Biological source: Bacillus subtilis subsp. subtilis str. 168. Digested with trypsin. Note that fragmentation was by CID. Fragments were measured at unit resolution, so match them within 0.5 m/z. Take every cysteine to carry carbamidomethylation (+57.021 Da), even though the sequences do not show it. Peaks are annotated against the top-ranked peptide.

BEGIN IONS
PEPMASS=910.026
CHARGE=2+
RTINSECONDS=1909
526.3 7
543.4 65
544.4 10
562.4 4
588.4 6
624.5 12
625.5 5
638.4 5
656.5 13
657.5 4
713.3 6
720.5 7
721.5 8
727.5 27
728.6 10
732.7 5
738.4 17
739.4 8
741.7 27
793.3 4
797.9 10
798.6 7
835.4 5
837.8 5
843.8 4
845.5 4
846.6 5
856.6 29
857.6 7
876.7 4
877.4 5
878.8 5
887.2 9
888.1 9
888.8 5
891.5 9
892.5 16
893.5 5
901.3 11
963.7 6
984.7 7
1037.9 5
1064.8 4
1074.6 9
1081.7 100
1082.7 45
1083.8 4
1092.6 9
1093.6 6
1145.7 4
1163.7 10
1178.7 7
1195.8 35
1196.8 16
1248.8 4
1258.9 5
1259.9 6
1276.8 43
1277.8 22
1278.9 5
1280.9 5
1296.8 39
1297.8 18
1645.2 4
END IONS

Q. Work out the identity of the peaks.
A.
| m/z | ion |
|---|---|
| 543.4 | y5 |
| 656.5 | y6 |
| 727.5 | y7 |
| 856.6 | y8 |
| 984.7 | y9 |
| 1081.7 | y10 |
| 1195.8 | y11 |
| 1296.8 | y12 |
| 741.7 | y14++ |
| 624.5 | b6 |
| 738.4 | b7 |
| 835.4 | b8 |
| 963.7 | b9 |
| 1092.6 | b10 |
| 1163.7 | b11 |
| 1276.8 | b12 |
| 526.3 | y5-NH3 |
| 638.4 | y6-H2O |
| 1178.7 | y11-NH3 |
| 720.5 | b7-H2O |
| 721.5 | b7-NH3 |
| 1074.6 | b10-H2O |
| 1145.7 | b11-H2O |
| 1258.9 | b12-H2O |
| 1259.9 | b12-NH3 |
| 1248.8 | a12 |
| 901.3 | precursor-H2O++ |
| 544.4 | y5 13C |
| 625.5 | b6 13C |
| 657.5 | y6 13C |
| 728.6 | y7 13C |
| 739.4 | b7 13C |
| 857.6 | y8 13C |
| 1082.7 | y10 13C |
| 1093.6 | b10 13C |
| 1196.8 | y11 13C |
| 1277.8 | b12 13C |
| 1297.8 | y12 13C |

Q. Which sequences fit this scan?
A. (pyro)-QLIGKTNPKEALPGTIR, probability 99%

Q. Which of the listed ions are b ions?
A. b6, b7, b8, b9, b10, b11 and b12.

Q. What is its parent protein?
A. Nucleoside diphosphate kinase (ndk, P31103), residues 87 to 103.

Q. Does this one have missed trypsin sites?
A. 2, C-terminal to K5 and K9.